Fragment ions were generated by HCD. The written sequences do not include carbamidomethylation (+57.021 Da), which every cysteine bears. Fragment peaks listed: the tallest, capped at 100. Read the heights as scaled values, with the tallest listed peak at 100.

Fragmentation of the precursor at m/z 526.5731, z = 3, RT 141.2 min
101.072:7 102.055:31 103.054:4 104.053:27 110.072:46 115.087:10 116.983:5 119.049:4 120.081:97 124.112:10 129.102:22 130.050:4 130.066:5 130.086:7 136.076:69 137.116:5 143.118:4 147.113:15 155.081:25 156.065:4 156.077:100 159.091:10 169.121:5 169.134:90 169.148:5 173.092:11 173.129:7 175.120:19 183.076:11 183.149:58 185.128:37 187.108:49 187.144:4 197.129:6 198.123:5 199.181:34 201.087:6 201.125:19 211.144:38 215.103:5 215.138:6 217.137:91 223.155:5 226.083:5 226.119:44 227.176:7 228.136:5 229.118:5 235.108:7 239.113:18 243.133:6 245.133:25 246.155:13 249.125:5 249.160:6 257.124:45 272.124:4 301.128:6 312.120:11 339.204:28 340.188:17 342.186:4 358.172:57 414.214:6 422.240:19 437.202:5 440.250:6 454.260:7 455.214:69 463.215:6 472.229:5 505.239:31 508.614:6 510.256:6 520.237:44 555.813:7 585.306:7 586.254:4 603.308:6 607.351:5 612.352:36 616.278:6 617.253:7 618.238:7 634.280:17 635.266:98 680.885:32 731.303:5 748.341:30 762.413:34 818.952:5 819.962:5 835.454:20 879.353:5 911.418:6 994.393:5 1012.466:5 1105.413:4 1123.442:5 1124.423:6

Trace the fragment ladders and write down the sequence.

The precursor m/z of 526.5731 at charge 3+ translates to a neutral mass of 1576.697 Da.

y-ion series, C-terminus onward, starting at 19.018 (water plus a proton):
y1 156.077: +137.059 = H
y2 257.124: +101.047 = T
y3 358.172: +101.048 = T
y4 505.239: +147.067 = F
y5 634.280: +129.041 = E
y6 748.341: +114.061 = N
y8 994.393: +246.052 = a gap, perhaps D + M
y9 1123.442: +129.049 = E
MH+ exceeds the last y ion by 454.26, corresponding to a stretch that the mass alone does not identify

Beginning at a proton (1.007), read the b ions from the N-terminus:
b2 245.133: +244.126 = a gap, perhaps F + P, or L/I + M
b3 342.186: +97.053 = P

Given the precursor mass, the b ion at 342.186 and the y ion at 1123.442 break bonds that are 113.08 apart: L/I

Result: (244.126 Da)PLE(246.052 Da)NEFTTH, incomplete where a mass is shown. Mass does not tell L from I, so L stands for either.

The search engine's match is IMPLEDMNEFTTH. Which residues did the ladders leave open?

244.126: IM, 244.125 by calculation
246.052: DM, 246.067 by calculation
The whole peptide comes to 1576.690 Da, against 1576.697 measured.

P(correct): 99%
Peak identities: y1 = 156.077 | F immonium = 120.081 | a2 = 217.137 | internal PLED = 455.214 | y3 = 358.172 | H immonium = 110.072 | y2 = 257.124 | y4 = 505.239 | E immonium = 102.055 | y6 = 748.341 | M immonium = 104.053 | b2 = 245.133 | y2-H2O = 239.113 | y5 = 634.280 | internal PLE = 340.188 | y5-H2O = 616.278 | y7 = 879.353 | y6-NH3 = 731.303 | y9 = 1123.442 | y8 = 994.393 | y9-H2O = 1105.413 | b3 = 342.186 | internal PLEDM = 586.254